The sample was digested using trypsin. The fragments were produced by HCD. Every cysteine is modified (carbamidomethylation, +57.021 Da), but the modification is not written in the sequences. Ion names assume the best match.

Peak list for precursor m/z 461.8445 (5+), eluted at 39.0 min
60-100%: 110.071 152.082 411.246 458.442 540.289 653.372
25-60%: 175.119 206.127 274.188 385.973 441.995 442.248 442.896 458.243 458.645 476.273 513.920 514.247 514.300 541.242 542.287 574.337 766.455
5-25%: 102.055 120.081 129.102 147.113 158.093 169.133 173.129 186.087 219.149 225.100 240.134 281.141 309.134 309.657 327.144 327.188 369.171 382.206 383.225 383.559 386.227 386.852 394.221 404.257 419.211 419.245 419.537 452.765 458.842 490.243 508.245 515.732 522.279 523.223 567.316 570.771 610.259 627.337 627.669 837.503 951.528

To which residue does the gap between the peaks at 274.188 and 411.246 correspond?
With a residue mass of 137.059, histidine (H) matches the gap of 137.058.

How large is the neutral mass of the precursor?
First m/z − 1.00728, then × 5: 2304.186 Da.

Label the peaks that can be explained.
175.119: y1 | 274.188: y2 | 411.246: y3 | 206.127: y3^2+ | 540.289: y4 | 653.372: y5 | 327.188: y5^2+ | 766.455: y6 | 837.503: y7 | 419.245: y7^2+ | 951.528: y8 | 476.273: y8^2+ | 574.337: y10^2+ | 383.225: y10^3+ | 514.300: y13^3+ | 627.337: y16^3+ | 327.144: b2 | 541.242: b4 | 515.732: b8^2+ | 386.852: b9^3+ | 419.211: b10^3+ | 490.243: b12^3+ | 513.920: b13^3+ | 158.093: y1-NH3 | 394.221: y3-NH3 | 522.279: y4-H2O | 309.134: b2-H2O | 523.223: b4-H2O | 610.259: b5-H2O | 570.771: b9-H2O^2+ | 152.082: a1 | 458.243: precursor-H2O^5+ | 458.442: precursor-NH3^5+ | 186.087: internal NA | 225.100: internal SH | 382.206: internal PVNA | 102.055: imm E | 110.071: imm H | 120.081: imm F | 383.559: y10^3+ isotope | 458.645: precursor-NH3^5+ isotope | 458.842: precursor-NH3^5+ 2nd isotope | 627.669: y16^3+ isotope

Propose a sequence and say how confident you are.
1. (+42.01)-HFVDSHHQKPVNAIIEHVR - 99%

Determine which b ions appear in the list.
b2, b4, b8, b9, b10, b12 and b13.

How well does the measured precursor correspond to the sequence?
Calc. m/z 461.8448, error -0.6 ppm.

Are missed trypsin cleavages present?
No missed cleavages.